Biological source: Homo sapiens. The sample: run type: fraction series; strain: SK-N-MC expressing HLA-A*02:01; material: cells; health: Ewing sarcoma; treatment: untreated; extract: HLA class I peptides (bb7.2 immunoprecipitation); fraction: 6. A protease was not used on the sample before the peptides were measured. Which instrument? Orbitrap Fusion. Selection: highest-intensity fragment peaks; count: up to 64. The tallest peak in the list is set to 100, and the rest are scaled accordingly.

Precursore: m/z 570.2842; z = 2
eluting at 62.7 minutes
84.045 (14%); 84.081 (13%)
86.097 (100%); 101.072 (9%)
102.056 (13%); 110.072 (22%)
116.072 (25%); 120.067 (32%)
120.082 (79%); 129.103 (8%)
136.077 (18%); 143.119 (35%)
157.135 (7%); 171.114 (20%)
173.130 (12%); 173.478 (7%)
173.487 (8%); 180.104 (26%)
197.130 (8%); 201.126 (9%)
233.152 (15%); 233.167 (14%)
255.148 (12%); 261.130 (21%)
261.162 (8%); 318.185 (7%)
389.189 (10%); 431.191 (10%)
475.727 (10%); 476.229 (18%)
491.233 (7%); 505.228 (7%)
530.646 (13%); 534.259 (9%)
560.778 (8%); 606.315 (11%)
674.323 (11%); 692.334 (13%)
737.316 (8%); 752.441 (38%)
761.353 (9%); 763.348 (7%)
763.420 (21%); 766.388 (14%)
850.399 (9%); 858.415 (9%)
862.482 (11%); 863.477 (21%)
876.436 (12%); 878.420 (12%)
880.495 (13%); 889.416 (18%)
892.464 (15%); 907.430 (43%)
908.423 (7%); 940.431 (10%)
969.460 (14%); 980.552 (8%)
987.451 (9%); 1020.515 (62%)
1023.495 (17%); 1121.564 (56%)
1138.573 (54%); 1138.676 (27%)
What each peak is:
y1 +T: 120.067
y2 +L: 233.152
y6: 606.315
y9 +FSE: 969.460
b2 +AV: 171.114
b3 +F: 318.185
b5 +SE: 534.259
b7 +SA: 692.334
b9 +SQ: 907.430
b10 +L: 1020.515
y1-H2O: 102.056
b7-H2O: 674.323
b8-H2O: 761.353
b9-H2O: 889.416
a2: 143.119
imm E-H2O: 84.045
imm L/I: 86.097
imm Q: 101.072
imm F: 120.082
Leading candidate: AVFSESASQLT
Conf.: near certain
Theoretical neutral mass: 1138.5506 Da; Precursor mass error: +2.8 ppm; Matched intensity: 43%; Cleavages seen: 6 of 10; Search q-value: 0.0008; Protein: Zinc finger MYM-type protein 1 (ZMYM1, Q5SVZ6); Location: 51-61; Precursor neutral mass: 1138.554 Da